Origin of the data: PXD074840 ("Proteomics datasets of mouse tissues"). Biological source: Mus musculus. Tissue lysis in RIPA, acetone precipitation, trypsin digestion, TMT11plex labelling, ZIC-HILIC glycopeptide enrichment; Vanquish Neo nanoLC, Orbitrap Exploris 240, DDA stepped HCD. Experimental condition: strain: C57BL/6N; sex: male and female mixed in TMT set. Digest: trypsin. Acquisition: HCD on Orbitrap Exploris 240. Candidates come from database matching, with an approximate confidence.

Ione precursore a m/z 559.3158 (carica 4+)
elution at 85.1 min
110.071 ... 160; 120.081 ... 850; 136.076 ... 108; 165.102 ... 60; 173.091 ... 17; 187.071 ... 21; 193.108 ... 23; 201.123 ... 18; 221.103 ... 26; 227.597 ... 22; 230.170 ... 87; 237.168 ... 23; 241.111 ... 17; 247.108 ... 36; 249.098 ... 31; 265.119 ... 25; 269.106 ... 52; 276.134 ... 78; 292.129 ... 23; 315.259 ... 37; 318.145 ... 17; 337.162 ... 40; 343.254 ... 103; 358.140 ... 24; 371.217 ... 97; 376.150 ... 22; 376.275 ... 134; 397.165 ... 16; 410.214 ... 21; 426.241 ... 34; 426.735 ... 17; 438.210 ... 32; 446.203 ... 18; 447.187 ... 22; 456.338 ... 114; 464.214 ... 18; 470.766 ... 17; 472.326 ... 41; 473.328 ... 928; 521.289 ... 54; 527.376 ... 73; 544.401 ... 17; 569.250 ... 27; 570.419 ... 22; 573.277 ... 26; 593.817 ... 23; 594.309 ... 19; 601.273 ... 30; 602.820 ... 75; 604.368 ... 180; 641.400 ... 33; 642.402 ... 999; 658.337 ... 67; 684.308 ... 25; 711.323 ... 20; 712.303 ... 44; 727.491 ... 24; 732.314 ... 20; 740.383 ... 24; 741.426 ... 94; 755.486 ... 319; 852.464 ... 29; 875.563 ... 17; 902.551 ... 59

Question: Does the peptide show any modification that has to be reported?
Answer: Yes. Mods: a TMT 6/10/11-plex tag on the N-terminus and a TMT 6/10/11-plex tag on K15.

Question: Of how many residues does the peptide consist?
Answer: Residues: 15.

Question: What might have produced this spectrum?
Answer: (tmt)-IIADIFQYTAQHMPK(tmt)
Match probability: 99%

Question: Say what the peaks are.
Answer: imm. H = 110.071, imm. F = 120.081, imm. Y = 136.076, TA internal = 173.091, AD internal = 187.071, intact tag = 230.170, y2++ = 237.168, HM-CO internal = 241.111, YT-H2O internal = 247.108, YT internal = 265.119, HM internal = 269.106, FQ internal = 276.134, QY internal = 292.129, a1+ = 315.259, AQH internal = 337.162, b1+ = 343.254, y4++ = 371.217, y1+ = 376.275, QHM internal = 397.165, y5-NH3++ = 426.735, TAQH internal = 438.210, b2+ = 456.338, QYTA internal = 464.214, y6++ = 470.766, y2+ = 473.328, y7++ = 521.289, b3+ = 527.376, y8-H2O++ = 593.817, y8-NH3++ = 594.309, y8++ = 602.820, y3+ = 604.368, b4+ = 642.402, y9-NH3++ = 658.337, a5+ = 727.491, y10++ = 740.383, y4+ = 741.426, b5+ = 755.486, y5-NH3+ = 852.464, b6+ = 902.551

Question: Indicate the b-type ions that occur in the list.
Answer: b1, b2, b3, b4, b5 and b6.

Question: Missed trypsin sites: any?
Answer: Zero missed sites.

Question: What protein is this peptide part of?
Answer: Methylmalonyl-CoA mutase, mitochondrial (Mmut, P16332), residues 239 to 253.